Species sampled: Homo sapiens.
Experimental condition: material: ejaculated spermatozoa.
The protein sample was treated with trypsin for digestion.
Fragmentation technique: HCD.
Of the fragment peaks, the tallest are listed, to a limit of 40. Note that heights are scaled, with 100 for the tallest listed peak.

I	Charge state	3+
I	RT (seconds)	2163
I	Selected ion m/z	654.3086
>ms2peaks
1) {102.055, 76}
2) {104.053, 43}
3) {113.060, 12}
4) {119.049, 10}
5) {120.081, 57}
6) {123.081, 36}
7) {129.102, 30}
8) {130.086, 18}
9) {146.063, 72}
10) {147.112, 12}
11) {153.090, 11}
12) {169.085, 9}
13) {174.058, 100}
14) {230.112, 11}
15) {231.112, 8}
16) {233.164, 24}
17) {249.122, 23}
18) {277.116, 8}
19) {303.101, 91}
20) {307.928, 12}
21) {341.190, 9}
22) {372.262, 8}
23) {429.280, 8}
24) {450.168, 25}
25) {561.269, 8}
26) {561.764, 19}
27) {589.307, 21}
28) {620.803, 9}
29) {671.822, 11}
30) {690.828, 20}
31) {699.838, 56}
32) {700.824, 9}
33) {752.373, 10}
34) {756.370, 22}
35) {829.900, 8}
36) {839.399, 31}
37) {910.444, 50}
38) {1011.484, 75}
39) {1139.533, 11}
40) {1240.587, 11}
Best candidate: [+42.0106]-MEFLGTTQTASYC[+57.0215]GPKK (99%)
Modified residues: acetylation on the N-terminus and carbamidomethylation on C13
Chemical formula: C85H133N21O28S2
Monoisotopic mass: 1959.9070 Da
Bond coverage: 14 of 16
Protein: Tektin-5 (TEKT5, Q96M29)
Species: Homo sapiens
Precursor neutral mass: 1959.904 Da
Marked peaks: 102.055: imm E, 104.053: imm M, 120.081: imm F, 129.102: y1-H2O, 130.086: y1-NH3, 146.063: a1, 147.112: y1, 174.058: b1, 230.112: int TQ, 249.122: int EF-CO, 277.116: int EF, 303.101: b2, 372.262: y3, 429.280: y4, 450.168: b3, 561.269: y10-H2O++, 561.764: y10-NH3++, 589.307: y5, 620.803: y11++, 690.828: y13-H2O++, 699.838: y13++, 752.373: y6, 756.370: y14++, 829.900: y15++, 839.399: y7, 910.444: y8, 1011.484: y9, 1139.533: y10, 1240.587: y11